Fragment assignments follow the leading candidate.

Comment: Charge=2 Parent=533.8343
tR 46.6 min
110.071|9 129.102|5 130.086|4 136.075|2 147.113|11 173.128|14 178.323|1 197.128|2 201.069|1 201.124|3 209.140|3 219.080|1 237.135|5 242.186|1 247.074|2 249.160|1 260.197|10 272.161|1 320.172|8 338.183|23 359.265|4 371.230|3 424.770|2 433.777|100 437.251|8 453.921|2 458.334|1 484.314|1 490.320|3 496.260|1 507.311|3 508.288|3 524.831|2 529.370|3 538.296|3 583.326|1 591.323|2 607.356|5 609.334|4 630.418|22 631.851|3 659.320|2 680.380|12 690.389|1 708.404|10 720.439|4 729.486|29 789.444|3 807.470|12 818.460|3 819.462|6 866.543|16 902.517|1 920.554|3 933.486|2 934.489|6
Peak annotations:
147.113 y1
260.197 y2
359.265 y3
458.334 y4
529.370 y5
630.418 y6
729.486 y7
866.543 y8
433.777 y8^2+
490.320 y9^2+
201.124 b2
338.183 b3
437.251 b4
538.296 b5
609.334 b6
708.404 b7
807.470 b8
920.554 b9
129.102 y1-H2O
130.086 y1-NH3
242.186 y2-H2O
424.770 y8-H2O^2+
320.172 b3-H2O
591.323 b6-H2O
690.389 b7-H2O
173.128 a2
524.831 parent-H2O^2+
209.140 int HV-CO
237.135 int HV
272.161 int VTA
371.230 int VTAV
110.071 immonium H
Plausible peptides:
1) SIHVTAVVLK: very high
Formula: C49H87N13O13; Calculated monoisotopic mass: 1065.6546 Da; Mass error: -0.5 ppm; Matched intensity: 83%; Backbone bonds with an ion: 9 of 9; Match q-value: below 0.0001; Observed mass: 1065.654 Da; Stretches of unproven order: none

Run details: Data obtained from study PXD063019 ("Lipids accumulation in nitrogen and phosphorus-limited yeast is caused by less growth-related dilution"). The study covers Yarrowia lipolytica and Rhodotorula toruloides. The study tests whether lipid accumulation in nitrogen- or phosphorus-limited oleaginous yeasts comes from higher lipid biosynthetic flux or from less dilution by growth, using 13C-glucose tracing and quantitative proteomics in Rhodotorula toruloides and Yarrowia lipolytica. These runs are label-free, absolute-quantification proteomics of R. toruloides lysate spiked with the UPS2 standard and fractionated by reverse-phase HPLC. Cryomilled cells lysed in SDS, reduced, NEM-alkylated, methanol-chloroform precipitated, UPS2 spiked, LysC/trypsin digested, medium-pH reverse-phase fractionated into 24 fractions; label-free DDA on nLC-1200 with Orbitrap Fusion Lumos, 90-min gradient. Experimental condition: strain: IFO0880; material: cells; method: label-free data-dependent acquisition, Orbitrap Fusion Lumos. Enzyme: trypsin. The peptide ions were fragmented by HCD.